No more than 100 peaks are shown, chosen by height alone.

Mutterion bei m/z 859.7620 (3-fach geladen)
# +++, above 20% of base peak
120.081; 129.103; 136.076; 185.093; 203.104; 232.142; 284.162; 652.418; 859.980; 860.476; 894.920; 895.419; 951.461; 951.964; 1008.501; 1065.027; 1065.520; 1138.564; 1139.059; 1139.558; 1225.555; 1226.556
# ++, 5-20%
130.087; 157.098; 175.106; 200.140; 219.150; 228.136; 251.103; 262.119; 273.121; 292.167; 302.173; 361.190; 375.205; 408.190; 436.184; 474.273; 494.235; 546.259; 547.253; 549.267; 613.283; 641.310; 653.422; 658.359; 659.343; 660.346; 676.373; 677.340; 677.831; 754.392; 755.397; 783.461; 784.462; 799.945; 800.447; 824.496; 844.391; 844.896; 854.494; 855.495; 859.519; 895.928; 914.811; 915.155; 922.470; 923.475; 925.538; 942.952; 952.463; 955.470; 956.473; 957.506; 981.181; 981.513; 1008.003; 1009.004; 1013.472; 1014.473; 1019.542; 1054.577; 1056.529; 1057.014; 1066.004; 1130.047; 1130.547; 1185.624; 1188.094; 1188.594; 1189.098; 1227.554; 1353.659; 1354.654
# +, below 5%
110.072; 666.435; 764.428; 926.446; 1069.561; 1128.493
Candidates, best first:
#1 TTVFNLITGNYKPDSGDIFFDGR: 99%
Theoretical neutral mass: 2576.2547 Da | Matched intensity: 68% | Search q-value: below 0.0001 | Protein match: Branched-chain amino acid ABC transporter, ATP binding protein (DVU_0715, Q72E64) | Residues whose order the peaks leave open: G9-Y11, G16-D17, F20-D21, G22-R23
Ions assigned:
y2: 232.142
y4: 494.235
y5: 641.310
y6: 754.392
y8: 926.446
y9: 1013.472
y10: 1128.493
y11: 1225.555
y11^2: 613.283
y12: 1353.659
y15^2: 844.391
y16^2: 894.920
y17^2: 951.461
y18^2: 1008.003
y19^2: 1065.027
y20^2: 1138.564
y21^2: 1188.094
b2: 203.104
b3: 302.173
b6: 676.373
y17-NH3^2: 942.952
b2-H2O: 185.093
b3-H2O: 284.162
b5-NH3: 546.259
b6-H2O: 658.359
b6-NH3: 659.343
a2: 175.106
internal-NL-CO: 200.140
internal-NL: 228.136
internal-FN: 262.119
internal-TGN: 273.121
internal-YK: 292.167
internal-VFN: 361.190
internal-FNL: 375.205
internal-TGNY: 436.184
internal-VFNL: 474.273
immonium F: 120.081
immonium Y: 136.076
y6 M+1: 755.397
y15^2 M+1: 844.896
y16^2 M+1: 895.419
y16^2 M+2: 895.928
y17^2 M+1: 951.964
y17^2 M+2: 952.463
y18^2 M+1: 1008.501
y18^2 M+2: 1009.004
y9 M+1: 1014.473
y19^2 M+1: 1065.520
y20^2 M+1: 1139.059
y20^2 M+2: 1139.558
y21^2 M+1: 1188.594
y21^2 M+2: 1189.098
y11 M+1: 1226.556
y11 M+2: 1227.554
y12 M+1: 1354.654
Another precursor seems to contribute: TGYQYSGMGYTTVIEAAMPPLVAR (3+, m/z 859.42): y6 652.418, y7 783.461, y8 854.494, y9 925.538, y10 1054.577

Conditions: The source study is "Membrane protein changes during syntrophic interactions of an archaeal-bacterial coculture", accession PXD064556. The study covers Nitratidesulfovibrio vulgaris str. Hildenborough and Methanococcus maripaludis S2. The sample: material: whole cells; medium: CCMA medium, anaerobic, 37 °C; time: stationary phase. Protease: trypsin. Acquisition: HCD on Orbitrap Exploris 480.